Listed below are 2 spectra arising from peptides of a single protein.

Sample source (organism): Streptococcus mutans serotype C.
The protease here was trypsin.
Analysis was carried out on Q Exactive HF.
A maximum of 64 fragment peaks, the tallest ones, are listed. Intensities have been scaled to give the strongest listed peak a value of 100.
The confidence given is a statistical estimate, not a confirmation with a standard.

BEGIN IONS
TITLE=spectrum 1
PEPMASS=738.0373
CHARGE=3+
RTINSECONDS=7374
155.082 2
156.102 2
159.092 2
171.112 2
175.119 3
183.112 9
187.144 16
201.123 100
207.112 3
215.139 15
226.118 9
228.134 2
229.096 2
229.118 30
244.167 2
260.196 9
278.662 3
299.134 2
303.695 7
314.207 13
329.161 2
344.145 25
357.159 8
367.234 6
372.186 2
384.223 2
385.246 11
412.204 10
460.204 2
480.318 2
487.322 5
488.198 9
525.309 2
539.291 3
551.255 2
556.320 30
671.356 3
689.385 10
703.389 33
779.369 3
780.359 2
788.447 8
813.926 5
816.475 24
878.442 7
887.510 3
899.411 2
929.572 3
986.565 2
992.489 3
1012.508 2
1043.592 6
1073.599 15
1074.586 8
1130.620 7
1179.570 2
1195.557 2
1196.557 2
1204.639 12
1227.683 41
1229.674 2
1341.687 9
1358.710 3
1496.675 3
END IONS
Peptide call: DLDIEN(+0.98)GIHMWVVSDNLLK - fairly confident, 95%
Annotated peaks: 159.092 -> imm(W), 171.112 -> internal GI, 187.144 -> y3++, 201.123 -> a2, 228.134 -> internal NL, 229.118 -> b2, 244.167 -> y4++, 260.196 -> y2, 344.145 -> b3, 487.322 -> y4, 671.356 -> y11++, 689.385 -> y6, 788.447 -> y7, 813.926 -> y14++, 878.442 -> y15++, 887.510 -> y8, 992.489 -> y17++, 1073.599 -> y9, 1204.639 -> y10, 1341.687 -> y11

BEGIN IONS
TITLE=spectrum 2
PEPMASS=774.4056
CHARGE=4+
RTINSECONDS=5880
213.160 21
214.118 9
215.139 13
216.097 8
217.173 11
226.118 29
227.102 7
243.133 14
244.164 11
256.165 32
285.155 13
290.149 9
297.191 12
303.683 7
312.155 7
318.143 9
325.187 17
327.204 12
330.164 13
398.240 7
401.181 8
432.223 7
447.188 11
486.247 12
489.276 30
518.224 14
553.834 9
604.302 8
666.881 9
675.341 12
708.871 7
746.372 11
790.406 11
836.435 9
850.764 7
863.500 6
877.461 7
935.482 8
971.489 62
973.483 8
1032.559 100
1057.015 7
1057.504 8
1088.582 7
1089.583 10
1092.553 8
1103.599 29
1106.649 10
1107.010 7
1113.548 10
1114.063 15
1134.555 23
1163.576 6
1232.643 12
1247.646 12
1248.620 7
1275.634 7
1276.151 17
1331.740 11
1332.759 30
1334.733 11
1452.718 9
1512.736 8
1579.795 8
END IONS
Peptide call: AAIAAFPGAVLEDDIKHQIYPQAAN(+0.98)AVGSR - confident, 99%
Annotated peaks: 226.118 -> internal PGA, 256.165 -> b3, 290.149 -> internal AAF, 325.187 -> internal PGAV, 327.204 -> b4, 398.240 -> b5, 486.247 -> y10++, 489.276 -> y5, 604.302 -> y6, 675.341 -> y7, 746.372 -> y8, 850.764 -> y24+++, 877.461 -> y16++, 971.489 -> y10, 1057.015 -> y19++, 1113.548 -> y20++, 1134.555 -> y11, 1247.646 -> y12, 1275.634 -> y24++, 1512.736 -> y14

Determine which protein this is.
Aspartate-semialdehyde dehydrogenase (asd, P10539).

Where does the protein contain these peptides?
AAIAAFPGAVLEDDIKHQIYPQAANAVGSR (271-300), DLDIENGIHMWVVSDNLLK (310-328).

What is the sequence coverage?
The sequence coverage is 49 of 358 residues, equal to 14%.